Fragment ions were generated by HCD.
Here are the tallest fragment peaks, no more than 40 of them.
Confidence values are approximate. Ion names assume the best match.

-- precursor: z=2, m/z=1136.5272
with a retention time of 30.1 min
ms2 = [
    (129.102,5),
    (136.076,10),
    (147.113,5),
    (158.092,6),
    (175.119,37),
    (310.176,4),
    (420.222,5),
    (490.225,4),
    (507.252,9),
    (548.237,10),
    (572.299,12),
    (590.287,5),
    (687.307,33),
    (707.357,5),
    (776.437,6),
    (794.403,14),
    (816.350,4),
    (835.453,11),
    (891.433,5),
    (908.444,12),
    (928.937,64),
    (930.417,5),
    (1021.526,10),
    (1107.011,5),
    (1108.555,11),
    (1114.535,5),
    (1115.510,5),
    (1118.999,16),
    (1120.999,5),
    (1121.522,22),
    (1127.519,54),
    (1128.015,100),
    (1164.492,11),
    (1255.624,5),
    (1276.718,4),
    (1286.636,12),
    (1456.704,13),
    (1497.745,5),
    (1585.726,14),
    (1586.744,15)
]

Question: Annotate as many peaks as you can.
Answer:
a2 129.102
y1-NH3 158.092
y1 175.119
y4 420.222
y5-NH3 490.225
y5 507.252
b7 687.307
y7 707.357
y8 794.403
b8 816.350
y9 908.444
y17++ 928.937
y10 1021.526
y11 1108.555
p-H2O++ 1127.519
p-NH3++ 1128.015
b11 1164.492
y12 1255.624
y14 1456.704
y15 1585.726

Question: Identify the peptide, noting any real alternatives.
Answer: GVSGDRDENSFSLNSSISSSAR
Confidence in the match: 0.99

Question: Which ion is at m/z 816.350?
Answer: m/z 816.350: b8, the first 8 residues (GVSGDRDE), charge 1+.

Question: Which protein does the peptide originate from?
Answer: Microtubule-associated protein 2 (MAP2, P11137), residues 1553 to 1574.

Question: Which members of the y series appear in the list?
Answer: y1, y4, y5, y7, y8, y9, y10, y11, y12, y14, y15 and y17.

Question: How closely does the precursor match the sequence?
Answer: m/z (calc) = 1136.5254; error = +1.5 ppm.